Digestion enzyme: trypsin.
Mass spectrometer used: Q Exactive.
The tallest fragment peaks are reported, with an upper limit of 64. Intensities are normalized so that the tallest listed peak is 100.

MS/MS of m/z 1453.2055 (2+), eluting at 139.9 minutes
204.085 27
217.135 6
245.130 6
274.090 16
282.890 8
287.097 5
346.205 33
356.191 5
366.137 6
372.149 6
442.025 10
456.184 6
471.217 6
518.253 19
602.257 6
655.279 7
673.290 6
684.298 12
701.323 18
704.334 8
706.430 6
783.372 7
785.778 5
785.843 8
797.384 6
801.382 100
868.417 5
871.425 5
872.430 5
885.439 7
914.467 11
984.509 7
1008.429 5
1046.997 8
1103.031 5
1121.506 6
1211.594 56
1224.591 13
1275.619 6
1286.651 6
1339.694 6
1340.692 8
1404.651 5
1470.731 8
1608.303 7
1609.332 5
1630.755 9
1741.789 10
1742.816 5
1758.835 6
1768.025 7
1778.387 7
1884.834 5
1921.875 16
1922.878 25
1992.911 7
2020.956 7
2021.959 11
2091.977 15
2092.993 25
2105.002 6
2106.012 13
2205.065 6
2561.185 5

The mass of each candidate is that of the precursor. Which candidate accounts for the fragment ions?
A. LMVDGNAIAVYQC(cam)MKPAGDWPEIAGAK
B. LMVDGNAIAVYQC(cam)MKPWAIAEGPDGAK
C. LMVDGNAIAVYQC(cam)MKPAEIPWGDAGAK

Pick C, LMVDGNAIAVYQC(cam)MKPAEIPWGDAGAK.

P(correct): 0.99
Peak annotations: 217.135 is a2+ | 245.130 is b2+ | 287.097 is int. DGN | 346.205 is y4+ | 356.191 is int. GNAI | 456.184 is int. PWGD | 518.253 is y6+ | 684.298 is b7-NH3+ | 701.323 is b7+ | 704.334 is y7+ | 783.372 is y8-H2O+ | 797.384 is b8-NH3+ | 801.382 is y8+ | 868.417 is b9-NH3+ | 885.439 is b9+ | 914.467 is y9+ | 984.509 is b10+ | 1103.031 is y20++ | 1211.594 is y12+ | 1275.619 is b12+ | 1339.694 is y13+ | 1340.692 is y13+ isotope | 1470.731 is y14+ | 1630.755 is y15+ | 1741.789 is y16-NH3+ | 1921.875 is y17+ | 1922.878 is y17+ isotope | 2020.956 is y18+ | 2021.959 is y18+ isotope | 2091.977 is y19+ | 2092.993 is y19+ isotope | 2105.002 is b19+ | 2106.012 is b19+ isotope | 2205.065 is y20+